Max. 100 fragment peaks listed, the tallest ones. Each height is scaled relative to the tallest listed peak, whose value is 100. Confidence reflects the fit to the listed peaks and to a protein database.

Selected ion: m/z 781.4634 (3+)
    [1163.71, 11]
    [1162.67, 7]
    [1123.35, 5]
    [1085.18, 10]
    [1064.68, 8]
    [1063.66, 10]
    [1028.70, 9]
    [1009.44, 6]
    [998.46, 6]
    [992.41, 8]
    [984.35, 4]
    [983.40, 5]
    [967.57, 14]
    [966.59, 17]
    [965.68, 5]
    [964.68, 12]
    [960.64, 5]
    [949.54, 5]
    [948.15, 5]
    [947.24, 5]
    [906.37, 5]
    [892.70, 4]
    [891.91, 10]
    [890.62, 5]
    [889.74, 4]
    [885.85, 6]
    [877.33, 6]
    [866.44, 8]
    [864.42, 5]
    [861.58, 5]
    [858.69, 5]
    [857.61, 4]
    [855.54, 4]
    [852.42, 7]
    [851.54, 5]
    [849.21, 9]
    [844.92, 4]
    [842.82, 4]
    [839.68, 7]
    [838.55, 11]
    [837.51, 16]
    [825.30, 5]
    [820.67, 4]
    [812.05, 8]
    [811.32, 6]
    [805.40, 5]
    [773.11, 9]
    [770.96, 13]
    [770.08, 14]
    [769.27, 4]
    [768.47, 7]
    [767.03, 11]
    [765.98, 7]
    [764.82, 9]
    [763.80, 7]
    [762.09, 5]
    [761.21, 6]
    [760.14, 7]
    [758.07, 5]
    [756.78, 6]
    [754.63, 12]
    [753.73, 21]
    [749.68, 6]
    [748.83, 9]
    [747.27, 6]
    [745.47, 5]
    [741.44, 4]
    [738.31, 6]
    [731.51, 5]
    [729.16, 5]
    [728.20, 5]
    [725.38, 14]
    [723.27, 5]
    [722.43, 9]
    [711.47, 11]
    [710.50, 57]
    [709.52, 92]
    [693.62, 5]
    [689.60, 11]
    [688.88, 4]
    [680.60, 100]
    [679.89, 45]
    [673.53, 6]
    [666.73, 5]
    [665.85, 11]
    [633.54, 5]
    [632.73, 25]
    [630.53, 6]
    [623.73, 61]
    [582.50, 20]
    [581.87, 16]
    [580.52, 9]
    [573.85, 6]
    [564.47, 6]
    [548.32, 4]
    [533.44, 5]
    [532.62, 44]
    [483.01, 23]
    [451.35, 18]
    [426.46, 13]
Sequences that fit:
* [TMTpro]-YALQALVVTLEQPPNLLR | fairly high, 90%
Theoretical neutral mass: 2341.3694 Da
Mass error: -0.4 ppm
Explained intensity: 33%
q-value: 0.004
From protein: Eukaryotic translation initiation factor 4 gamma 1 (EIF4G1, Q04637)
Location: 1526-1543
Protein's organism: Homo sapiens
Fragment matches: 709.52 is y6; 623.73 is b9-18^2; 679.89 is b10-18^2; 532.62 is b7^2; 632.73 is b9^2; 753.73 is b11^2; 966.59 is y8; 837.51 is y7; 964.68 is b6; 838.55 is y7 isotope; 1063.66 is b7; 866.44 is b13^2; 1064.68 is b7 isotope; 851.54 is b5; 965.68 is b6 isotope

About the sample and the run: The sample derives from Homo sapiens. Sample details: strain: HEK293T; material: cultured cells; extract: AHA-labelled newly synthesized proteins, streptavidin enrichment. For digestion, trypsin was used. Instrument used: Orbitrap Fusion Lumos. Fragmentation used: CID. Low-resolution MS/MS; allow 0.5 m/z on fragment masses.